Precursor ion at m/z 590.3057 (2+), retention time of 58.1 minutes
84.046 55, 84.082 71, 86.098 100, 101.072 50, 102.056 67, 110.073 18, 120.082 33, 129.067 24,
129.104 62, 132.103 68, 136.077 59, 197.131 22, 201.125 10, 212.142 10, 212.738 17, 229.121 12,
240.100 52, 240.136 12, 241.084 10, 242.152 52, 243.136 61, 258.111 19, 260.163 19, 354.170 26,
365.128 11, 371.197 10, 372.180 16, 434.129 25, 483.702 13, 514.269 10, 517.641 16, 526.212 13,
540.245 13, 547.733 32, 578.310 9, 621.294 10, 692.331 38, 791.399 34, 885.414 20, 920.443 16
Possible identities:
  KEYEAAVEQL, high, 99%
Molecular formula: C52H82N12O19; Monoisotopic mass: 1178.5819 Da; Error: +12.6 ppm; Explained intensity: 61%; Backbone bonds with an ion: 5 of 9; Measured neutral mass: 1178.597 Da; Stretches of unproven order: K1-A5
What each peak is: 84.046 -> immonium E-H2O; 84.082 -> immonium K-NH3; 86.098 -> immonium L/I; 101.072 -> immonium Q; 102.056 -> immonium E; 132.103 -> y1; 136.077 -> immonium Y; 240.136 -> b2-H2O; 242.152 -> y2-H2O; 243.136 -> y2-NH3; 260.163 -> y2; 371.197 -> y3-H2O; 372.180 -> y3-NH3; 621.294 -> b5; 692.331 -> b6; 791.399 -> b7; 920.443 -> b8

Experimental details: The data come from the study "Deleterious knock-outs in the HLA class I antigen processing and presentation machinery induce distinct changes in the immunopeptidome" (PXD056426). Origin (species): Homo sapiens. Recorded for this sample: strain: HAP1; material: cultured cells; extract: HLA class I immunopeptides (W6/32 immunoprecipitation). Measurement was carried out with no protease digestion. Spectra were recorded on Q Exactive HF using HCD fragmentation.